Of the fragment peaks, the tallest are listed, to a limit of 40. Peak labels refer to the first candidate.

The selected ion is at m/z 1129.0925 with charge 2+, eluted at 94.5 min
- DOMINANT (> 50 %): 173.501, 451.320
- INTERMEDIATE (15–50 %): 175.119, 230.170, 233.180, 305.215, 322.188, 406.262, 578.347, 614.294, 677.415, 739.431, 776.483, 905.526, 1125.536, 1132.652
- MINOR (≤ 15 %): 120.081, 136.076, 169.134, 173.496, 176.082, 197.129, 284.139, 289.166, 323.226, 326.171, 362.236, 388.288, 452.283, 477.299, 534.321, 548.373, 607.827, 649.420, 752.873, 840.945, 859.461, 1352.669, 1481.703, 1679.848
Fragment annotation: 120.081 immonium F, 136.076 immonium Y, 175.119 y1, 305.215 cleaved tag, 322.188 y2, 406.262 b1, 477.299 b2, 578.347 b3, 614.294 y4, 649.420 a4, 677.415 b4, 776.483 b5, 905.526 b6, 1125.536 y8, 1132.652 b8, 1352.669 y10, 1481.703 y11, 1679.848 y13
Sequence: [TMTpro]-TATVVELNPWVEYEFR - 99%
Formula: C99[13C]7H158N22[15N]2O30 | Error: -2.1 ppm | Explained intensity: 44% | Bonds covered: 10 of 15 | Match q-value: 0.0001

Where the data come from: Derived from Rattus norvegicus. Experimental condition: material: whole brain. Digestion protease: trypsin. MS2 spectra: HCD, acquired on Orbitrap Fusion.